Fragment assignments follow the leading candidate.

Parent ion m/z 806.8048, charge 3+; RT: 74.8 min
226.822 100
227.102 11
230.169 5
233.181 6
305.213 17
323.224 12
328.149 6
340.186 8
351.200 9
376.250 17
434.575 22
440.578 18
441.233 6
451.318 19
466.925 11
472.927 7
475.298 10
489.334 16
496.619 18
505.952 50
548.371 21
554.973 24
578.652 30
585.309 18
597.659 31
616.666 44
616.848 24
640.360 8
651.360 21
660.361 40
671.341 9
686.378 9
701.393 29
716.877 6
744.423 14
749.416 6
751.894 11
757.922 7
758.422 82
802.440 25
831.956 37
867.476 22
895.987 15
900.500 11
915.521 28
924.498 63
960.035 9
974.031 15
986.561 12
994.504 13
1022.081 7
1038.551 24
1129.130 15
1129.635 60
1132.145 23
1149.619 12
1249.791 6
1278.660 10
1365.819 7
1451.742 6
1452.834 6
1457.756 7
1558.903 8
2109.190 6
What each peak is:
305.213,whole tag
376.250,b1
451.318,y1
489.334,b2
548.371,y2
585.309,b8 2+
751.894,b11 2+
1022.081,y15 2+
1249.791,y8
1558.903,y11
Candidate: (tmtpro)-ALLEEGHDVYALVRPK(tmtpro) - probable, 90%
Elemental formula: C98[13C]14H182N24[15N]4O30; Error: -0.1 ppm; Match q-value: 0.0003; Species: Bdellovibrio bacteriovorus; Precursor neutral mass: 2417.393 Da

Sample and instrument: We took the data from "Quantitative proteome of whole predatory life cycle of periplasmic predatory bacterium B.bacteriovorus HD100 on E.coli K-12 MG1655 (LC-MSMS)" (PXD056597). Origin (species): Bdellovibrio bacteriovorus HD100. Conditions of this sample: strain: HD100 and K-12 MG1655; material: cell pellet; genotype: wild type; medium: Ca/HEPES buffer. Protein cleavage by trypsin. Tandem mass spectra were obtained on Orbitrap Fusion Lumos.